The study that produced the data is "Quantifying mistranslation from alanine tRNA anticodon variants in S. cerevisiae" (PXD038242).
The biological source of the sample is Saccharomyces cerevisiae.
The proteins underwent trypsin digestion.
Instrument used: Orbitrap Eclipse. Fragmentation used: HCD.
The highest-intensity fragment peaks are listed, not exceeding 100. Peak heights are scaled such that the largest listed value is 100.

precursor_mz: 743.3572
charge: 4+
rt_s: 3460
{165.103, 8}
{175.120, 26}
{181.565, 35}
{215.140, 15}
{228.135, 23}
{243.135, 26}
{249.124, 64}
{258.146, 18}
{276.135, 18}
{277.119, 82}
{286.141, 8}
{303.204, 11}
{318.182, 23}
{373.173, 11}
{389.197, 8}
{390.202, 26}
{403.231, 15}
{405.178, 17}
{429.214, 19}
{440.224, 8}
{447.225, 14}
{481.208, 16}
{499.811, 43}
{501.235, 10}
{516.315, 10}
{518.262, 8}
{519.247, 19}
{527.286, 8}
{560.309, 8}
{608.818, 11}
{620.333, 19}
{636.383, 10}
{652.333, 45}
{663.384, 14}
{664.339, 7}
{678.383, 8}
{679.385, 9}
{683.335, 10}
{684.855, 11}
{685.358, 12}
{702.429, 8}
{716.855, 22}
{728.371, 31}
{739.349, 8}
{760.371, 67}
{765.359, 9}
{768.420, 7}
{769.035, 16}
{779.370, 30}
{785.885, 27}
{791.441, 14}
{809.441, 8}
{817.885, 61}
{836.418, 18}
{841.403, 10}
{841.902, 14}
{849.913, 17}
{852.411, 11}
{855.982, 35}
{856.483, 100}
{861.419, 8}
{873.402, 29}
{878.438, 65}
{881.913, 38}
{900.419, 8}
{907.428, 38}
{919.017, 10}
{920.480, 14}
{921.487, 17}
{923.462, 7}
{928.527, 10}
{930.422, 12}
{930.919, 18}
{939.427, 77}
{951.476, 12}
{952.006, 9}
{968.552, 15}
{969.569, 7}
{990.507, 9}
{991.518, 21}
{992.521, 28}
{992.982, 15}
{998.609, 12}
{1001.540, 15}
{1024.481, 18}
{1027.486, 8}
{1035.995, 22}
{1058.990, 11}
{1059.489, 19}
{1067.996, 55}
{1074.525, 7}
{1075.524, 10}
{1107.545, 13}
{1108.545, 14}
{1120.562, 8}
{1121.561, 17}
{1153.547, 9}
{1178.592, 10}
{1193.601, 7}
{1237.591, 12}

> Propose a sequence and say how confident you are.
FELEFK[+42.0106]SK[+42.0106]DQDSESYERPVM[+15.9949]IHR [85%]

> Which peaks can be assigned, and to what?
175.120 -> y1, 249.124 -> a2, 277.119 -> b2, 373.173 -> int(SK[+42.0106]D), 390.202 -> b3, 429.214 -> int(EFK[+42.0106]-H2O), 447.225 -> int(EFK[+42.0106]), 501.235 -> b4-H2O, 519.247 -> b4, 527.286 -> y8++, 560.309 -> int(LEFK[+42.0106]), 608.818 -> y9++, 620.333 -> y10-CH4SO++, 652.333 -> y10++, 684.855 -> y11-CH4SO++, 685.358 -> y11-CH4SO++ M+1, 716.855 -> y11++, 728.371 -> y12-CH4SO++, 760.371 -> y12++, 768.420 -> y6, 769.035 -> y18+++, 785.885 -> y13-CH4SO++, 817.885 -> y13++, 836.418 -> b6, 849.913 -> y14-CH4SO++, 873.402 -> y14-NH3++, 881.913 -> y14++, 907.428 -> y15-CH4SO++, 930.422 -> y15-H2O++, 930.919 -> y15-NH3++, 939.427 -> y15++, 1024.481 -> y16++, 1035.995 -> y17-CH4SO++, 1058.990 -> y17-H2O++, 1059.489 -> y17-NH3++, 1067.996 -> y17++

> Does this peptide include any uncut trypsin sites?
The peptide contains none.

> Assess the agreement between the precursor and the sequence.
By calculation the m/z is 743.3539, which means an error of +4.4 ppm.